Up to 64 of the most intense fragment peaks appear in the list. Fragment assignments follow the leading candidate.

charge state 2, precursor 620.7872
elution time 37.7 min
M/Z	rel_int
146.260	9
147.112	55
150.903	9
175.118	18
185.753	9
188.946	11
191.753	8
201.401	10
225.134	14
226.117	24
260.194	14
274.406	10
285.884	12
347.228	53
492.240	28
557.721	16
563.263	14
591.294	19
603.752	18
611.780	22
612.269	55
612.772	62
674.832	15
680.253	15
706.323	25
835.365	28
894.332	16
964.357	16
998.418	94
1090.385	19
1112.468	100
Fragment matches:
- y1 +K, 147.112
- y2 +L, 260.194
- y3 +S, 347.228
- y5 +ED, 591.294
- y6 +D, 706.323
- y7 +E, 835.365
- y8 +Y, 998.418
- y9 +N, 1112.468
- b7, 894.332
- b2-H2O, 225.134
- b2-NH3, 226.117
- b8-NH3, 964.357
- prec-H2O^2+, 611.780
- prec-NH3^2+, 612.269
- prec-NH3^2+ isotope, 612.772
Shortlist:
1) KNYEDEDSLK (99%)
Modified residues: none | Elemental formula: C52H81N13O22 | Precursor error: -1.7 ppm | From protein: DNA topoisomerase 2-alpha (Top2a, P41516) | Protein positions: 518-527 | Taxon: Rattus norvegicus | Residues whose order the peaks leave open: E6-D7

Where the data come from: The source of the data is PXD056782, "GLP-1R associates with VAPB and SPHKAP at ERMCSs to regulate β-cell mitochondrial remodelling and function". The sample comes from Rattus norvegicus. Recorded for this sample: material: beta cell line (insulinoma cells); extract: anti-FLAG co-immunoprecipitate, on-bead tryptic digest. The enzyme used for digestion was trypsin. Mass spectrometer: Q Exactive. Fragmentation method: HCD.